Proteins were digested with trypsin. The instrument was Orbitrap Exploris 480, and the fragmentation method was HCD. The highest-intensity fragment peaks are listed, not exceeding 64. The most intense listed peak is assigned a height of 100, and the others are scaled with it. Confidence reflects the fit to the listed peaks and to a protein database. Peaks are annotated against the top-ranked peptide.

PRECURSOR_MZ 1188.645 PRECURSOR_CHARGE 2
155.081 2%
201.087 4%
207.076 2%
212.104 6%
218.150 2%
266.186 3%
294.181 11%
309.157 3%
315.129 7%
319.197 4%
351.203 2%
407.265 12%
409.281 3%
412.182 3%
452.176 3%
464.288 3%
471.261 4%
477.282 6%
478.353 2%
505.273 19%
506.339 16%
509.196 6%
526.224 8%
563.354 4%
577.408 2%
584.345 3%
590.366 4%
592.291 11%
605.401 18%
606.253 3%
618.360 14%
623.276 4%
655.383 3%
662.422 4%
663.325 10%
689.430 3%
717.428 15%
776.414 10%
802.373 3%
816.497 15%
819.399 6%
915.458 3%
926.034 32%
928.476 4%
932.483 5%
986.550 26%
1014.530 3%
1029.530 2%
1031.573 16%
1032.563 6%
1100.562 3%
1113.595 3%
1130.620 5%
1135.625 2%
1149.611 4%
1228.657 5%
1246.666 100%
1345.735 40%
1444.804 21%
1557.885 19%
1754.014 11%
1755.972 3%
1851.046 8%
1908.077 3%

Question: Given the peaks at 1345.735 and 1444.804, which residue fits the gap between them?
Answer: The separation is 99.069, consistent with valine (V) at residue mass 99.068.

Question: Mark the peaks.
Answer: 218.150 y2 +AK; 319.197 y3 +T; 592.291 y6 +SGE; 663.325 y7 +A; 776.414 y8 +L; 986.550 y10 +PI; 1149.611 y11 +Y; 1246.666 y12 +P; 1345.735 y13 +V; 1444.804 y14 +V; 1557.885 y15 +L; 1754.014 y17 +PV; 1851.046 y18 +P; 926.034 y18^2; 1908.077 y19 +G; 1031.573 y21^2 +PG; 201.087 b2 +AE; 315.129 b3 +N; 412.182 b4 +P; 526.224 b6 +GG; 623.276 b7 +P; 819.399 b9 +PV; 932.483 b10 +L; 1130.620 b12 +VV; 1228.657 y12-H2O; 452.176 b5-NH3; 509.196 b6-NH3; 606.253 b7-NH3; 802.373 b9-NH3; 915.458 b10-NH3; 1014.530 b11-NH3; 1113.595 b12-NH3; 155.081 int PG; 212.104 int NP; 294.181 int PPV; 309.157 int PGGP; 351.203 int GPPV; 407.265 int PPVL; 409.281 int PVLV; 471.261 int PYPI; 505.273 int PGGPPV; 584.345 int PYPIL; 605.401 int PPVLVV; 655.383 int PYPILA

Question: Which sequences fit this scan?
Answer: {"AENPGGPPVLVVPYPILASGETAK": "confident, 99%"}